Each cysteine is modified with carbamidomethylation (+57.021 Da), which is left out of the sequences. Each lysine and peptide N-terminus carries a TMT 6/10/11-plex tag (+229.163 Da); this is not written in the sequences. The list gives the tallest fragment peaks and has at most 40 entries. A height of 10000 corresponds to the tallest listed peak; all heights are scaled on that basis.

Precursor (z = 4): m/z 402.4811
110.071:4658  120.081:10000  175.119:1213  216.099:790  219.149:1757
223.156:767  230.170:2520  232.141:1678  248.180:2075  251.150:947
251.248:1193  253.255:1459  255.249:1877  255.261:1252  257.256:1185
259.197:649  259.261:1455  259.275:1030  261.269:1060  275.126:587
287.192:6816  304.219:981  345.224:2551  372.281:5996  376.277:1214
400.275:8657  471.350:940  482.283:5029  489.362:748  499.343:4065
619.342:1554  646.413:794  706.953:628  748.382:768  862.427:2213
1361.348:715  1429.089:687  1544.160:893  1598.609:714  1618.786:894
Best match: GIVFVNEHHLGR
Posterior probability: 0.99
Formula: C70[13C]4H116N21[15N]O18
Backbone bonds with an ion: 11 of 11
Protein's organism: Mytilus galloprovincialis
Measured neutral mass: 1605.895 Da
Identified fragments: 110.07 immonium H, 120.08 immonium F, 175.12 y1, 223.16 int. HL-CO, 230.17 whole tag, 232.14 y2, 251.15 int. HL, 259.20 a1, 275.13 int. HH, 287.19 b1, 345.22 y3, 372.28 a2, 400.28 b2, 471.35 a3, 482.28 y4, 499.34 b3, 619.34 y5, 646.41 b4, 748.38 y6, 862.43 y7

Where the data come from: Source organism: Mytilus galloprovincialis. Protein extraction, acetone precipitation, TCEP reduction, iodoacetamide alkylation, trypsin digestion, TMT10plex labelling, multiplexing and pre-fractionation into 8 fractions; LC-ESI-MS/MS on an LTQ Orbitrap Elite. Sample conditions: material: oocytes; multiplexed conditions: seawater control, DMSO 1.5 M, ethylene glycol 1.5 M, each cryoprotectant with flash freezing or monitored slow freezing; fraction: 6. Digestion of the proteins employed trypsin. Instrument: LTQ Orbitrap Elite.